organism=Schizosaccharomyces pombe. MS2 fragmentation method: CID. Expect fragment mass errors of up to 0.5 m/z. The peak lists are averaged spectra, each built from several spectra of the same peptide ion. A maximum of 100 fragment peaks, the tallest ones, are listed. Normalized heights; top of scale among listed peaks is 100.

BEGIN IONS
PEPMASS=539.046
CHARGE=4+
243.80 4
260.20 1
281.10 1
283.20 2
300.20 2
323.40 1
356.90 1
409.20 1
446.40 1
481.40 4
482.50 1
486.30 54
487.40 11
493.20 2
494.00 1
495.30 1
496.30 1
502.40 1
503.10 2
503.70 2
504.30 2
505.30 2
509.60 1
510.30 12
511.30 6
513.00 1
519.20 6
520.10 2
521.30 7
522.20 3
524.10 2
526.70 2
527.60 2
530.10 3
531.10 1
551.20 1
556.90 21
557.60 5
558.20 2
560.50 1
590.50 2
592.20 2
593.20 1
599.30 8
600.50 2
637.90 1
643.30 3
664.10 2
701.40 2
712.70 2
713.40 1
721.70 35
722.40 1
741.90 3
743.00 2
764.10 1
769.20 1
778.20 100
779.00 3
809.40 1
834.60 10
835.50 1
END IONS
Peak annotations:
  486.30 y4
  243.80 y4++
  599.30 y5
  300.20 y5++
  721.70 b12++
  778.20 b13++
  834.60 b14++
  556.90 b14+++
  487.40 y4 iso1
Candidates: {"NFEEKPHLIAFDIIPELK": "strong, 90%"}
PTMs: none
Chemical formula: C102H157N23O28
Calculated monoisotopic mass: 2152.1568 Da
Protein: Signal recognition particle subunit srp68 (srp68, O74436)
Organism: Schizosaccharomyces pombe